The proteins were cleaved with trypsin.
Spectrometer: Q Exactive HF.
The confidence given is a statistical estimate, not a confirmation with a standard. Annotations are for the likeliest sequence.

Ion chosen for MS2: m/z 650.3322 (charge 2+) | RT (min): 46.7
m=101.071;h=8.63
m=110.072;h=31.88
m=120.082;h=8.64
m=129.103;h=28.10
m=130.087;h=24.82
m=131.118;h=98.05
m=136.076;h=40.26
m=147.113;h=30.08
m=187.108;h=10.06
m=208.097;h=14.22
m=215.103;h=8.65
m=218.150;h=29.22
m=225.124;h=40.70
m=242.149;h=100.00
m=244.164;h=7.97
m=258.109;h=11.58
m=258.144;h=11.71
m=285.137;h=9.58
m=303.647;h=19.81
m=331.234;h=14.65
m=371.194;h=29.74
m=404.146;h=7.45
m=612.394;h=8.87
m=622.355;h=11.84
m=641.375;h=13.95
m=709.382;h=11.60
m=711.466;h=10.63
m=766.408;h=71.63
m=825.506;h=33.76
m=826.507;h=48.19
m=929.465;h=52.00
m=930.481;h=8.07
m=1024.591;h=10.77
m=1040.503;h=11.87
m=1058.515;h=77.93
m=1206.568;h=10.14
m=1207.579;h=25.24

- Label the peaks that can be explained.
  147.113 y1 +K
218.150 y2 +A
331.234 y3 +I
622.355 y6 +GSF
709.382 y7 +S
766.408 y8 +G
929.465 y9 +Y
1058.515 y10 +E
242.149 b2 +LQ
371.194 b3 +E
129.103 y1-H2O
130.087 y1-NH3
1040.503 y10-H2O
225.124 b2-NH3
258.109 int(QE)
101.071 immonium Q
120.082 immonium F
136.076 immonium Y

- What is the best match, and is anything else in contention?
  LQEYGSGSFIAK
Match confidence: very strong
Could also be: -

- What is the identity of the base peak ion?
  The peak at m/z 242.149 belongs to b2, i.e. the first 2 residues (LQ), charge 1+.

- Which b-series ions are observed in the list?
  b2 and b3.